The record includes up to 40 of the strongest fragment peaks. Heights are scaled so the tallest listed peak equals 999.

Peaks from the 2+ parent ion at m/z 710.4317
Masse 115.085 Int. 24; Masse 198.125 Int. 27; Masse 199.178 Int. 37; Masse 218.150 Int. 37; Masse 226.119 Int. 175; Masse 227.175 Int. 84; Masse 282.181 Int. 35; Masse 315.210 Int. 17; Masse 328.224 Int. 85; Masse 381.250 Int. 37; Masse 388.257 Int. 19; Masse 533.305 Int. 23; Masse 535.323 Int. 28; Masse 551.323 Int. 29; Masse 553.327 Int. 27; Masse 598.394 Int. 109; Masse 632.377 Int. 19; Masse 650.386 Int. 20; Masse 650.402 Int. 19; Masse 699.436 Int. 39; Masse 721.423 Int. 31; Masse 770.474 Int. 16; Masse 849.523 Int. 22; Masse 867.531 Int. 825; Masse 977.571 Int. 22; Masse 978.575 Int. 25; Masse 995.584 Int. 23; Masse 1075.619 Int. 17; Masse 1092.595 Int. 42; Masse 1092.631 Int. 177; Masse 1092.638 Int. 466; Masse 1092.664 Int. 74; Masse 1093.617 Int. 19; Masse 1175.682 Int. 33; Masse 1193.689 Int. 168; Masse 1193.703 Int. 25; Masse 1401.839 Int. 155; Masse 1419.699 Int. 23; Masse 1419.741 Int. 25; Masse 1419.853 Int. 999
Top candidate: LLTPQPATPLAVAK (prob. 99%)
Modifications: none | Precursor error: -0.6 ppm | Precursor neutral mass: 1418.849 Da | Residues whose order the peaks leave open: P9-L10, A11-V12, A13-K14
Annotation:
Masse 115.085 Int. 24 [?]; Masse 198.125 Int. 27 [internal PQ-CO]; Masse 199.178 Int. 37 [a2]; Masse 218.150 Int. 37 [y2]; Masse 226.119 Int. 175 [internal PQ]; Masse 227.175 Int. 84 [b2]; Masse 282.181 Int. 35 [internal PLA]; Masse 315.210 Int. 17 [?]; Masse 328.224 Int. 85 [b3]; Masse 381.250 Int. 37 [internal PLAV]; Masse 388.257 Int. 19 [y4]; Masse 533.305 Int. 23 [?]; Masse 535.323 Int. 28 [b5-H2O]; Masse 551.323 Int. 29 [internal PATPLA]; Masse 553.327 Int. 27 [b5]; Masse 598.394 Int. 109 [y6]; Masse 632.377 Int. 19 [b6-H2O]; Masse 650.386 Int. 20 [b6]; Masse 650.402 Int. 19 [?]; Masse 699.436 Int. 39 [y7]; Masse 721.423 Int. 31 [b7]; Masse 770.474 Int. 16 [y8]; Masse 849.523 Int. 22 [y9-H2O]; Masse 867.531 Int. 825 [y9]; Masse 977.571 Int. 22 [y10-H2O]; Masse 978.575 Int. 25 [y10-NH3]; Masse 995.584 Int. 23 [y10]; Masse 1075.619 Int. 17 [y11-NH3]; Masse 1092.595 Int. 42 [?]; Masse 1092.631 Int. 177 [?]; Masse 1092.638 Int. 466 [y11]; Masse 1092.664 Int. 74 [?]; Masse 1093.617 Int. 19 [?]; Masse 1175.682 Int. 33 [y12-H2O]; Masse 1193.689 Int. 168 [y12]; Masse 1193.703 Int. 25 [?]; Masse 1401.839 Int. 155 [?]; Masse 1419.699 Int. 23 [?]; Masse 1419.741 Int. 25 [?]; Masse 1419.853 Int. 999 [parent]

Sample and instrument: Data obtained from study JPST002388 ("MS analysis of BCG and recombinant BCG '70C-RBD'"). The sample: organism: Mycobacterium bovis BCG; medium: Sauton medium; extract: SDS-PAGE gel band, in-gel trypsin digest. The sample was digested using trypsin. Analysis was carried out on TripleTOF 5600.